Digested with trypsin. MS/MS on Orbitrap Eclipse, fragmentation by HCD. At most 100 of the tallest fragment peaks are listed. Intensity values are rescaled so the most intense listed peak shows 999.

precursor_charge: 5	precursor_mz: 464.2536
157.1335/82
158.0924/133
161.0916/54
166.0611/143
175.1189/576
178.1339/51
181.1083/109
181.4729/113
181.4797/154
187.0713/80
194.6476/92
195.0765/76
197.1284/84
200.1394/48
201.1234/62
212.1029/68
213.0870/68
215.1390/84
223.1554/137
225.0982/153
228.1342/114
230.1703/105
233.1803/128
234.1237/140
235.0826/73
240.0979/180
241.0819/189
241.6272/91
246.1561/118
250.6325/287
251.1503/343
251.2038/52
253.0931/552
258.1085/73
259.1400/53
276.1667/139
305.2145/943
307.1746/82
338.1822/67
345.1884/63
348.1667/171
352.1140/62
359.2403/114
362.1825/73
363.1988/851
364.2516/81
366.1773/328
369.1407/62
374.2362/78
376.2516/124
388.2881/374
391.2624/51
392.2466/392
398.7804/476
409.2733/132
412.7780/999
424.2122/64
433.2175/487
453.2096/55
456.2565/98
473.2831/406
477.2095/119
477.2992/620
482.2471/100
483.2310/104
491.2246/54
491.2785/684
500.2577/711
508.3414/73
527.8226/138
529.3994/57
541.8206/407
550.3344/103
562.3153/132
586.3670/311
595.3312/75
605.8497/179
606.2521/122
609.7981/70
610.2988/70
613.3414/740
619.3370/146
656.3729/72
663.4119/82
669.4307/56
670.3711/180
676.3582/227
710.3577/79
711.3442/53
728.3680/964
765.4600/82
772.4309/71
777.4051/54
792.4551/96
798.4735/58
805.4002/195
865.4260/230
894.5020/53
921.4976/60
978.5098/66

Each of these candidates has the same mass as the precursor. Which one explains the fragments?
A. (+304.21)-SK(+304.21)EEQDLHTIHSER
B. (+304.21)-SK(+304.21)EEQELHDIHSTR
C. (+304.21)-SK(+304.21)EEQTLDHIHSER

B, namely (+304.21)-SK(+304.21)EEQELHDIHSTR. b and y ions with a match: 6 for A, 17 for B and 7 for C.

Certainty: 0.99
Interpreted peaks: {"y1-NH3": 158.0924, "y1": 175.1189, "internal-LH-CO": 223.1554, "internal-HS": 225.0982, "internal-EQ-H2O": 240.0979, "y4-H2O++": 241.6272, "y4++": 250.6325, "internal-LH": 251.1503, "internal-HD": 253.0931, "internal-EQ": 258.1085, "y2-NH3": 259.1400, "y2": 276.1667, "whole tag": 305.2145, "y5++": 307.1746, "internal-IHS": 338.1822, "y3-H2O": 345.1884, "y3": 363.1988, "a1": 364.2516, "internal-LHD": 366.1773, "b1": 392.2466, "b2++": 412.7780, "y7-H2O++": 424.2122, "y7++": 433.2175, "internal-DIHS": 453.2096, "b3++": 477.2992, "y4-H2O": 482.2471, "y4-NH3": 483.2310, "y4": 500.2577, "b4++": 541.8206, "y5-H2O": 595.3312, "b5++": 605.8497, "y10-NH3++": 609.7981, "y10-NH3++ 13C": 610.2988, "y5": 613.3414, "b6++": 670.3711, "y6-H2O": 710.3577, "y6-NH3": 711.3442, "y6": 728.3680, "y7": 865.4260, "y8": 978.5098}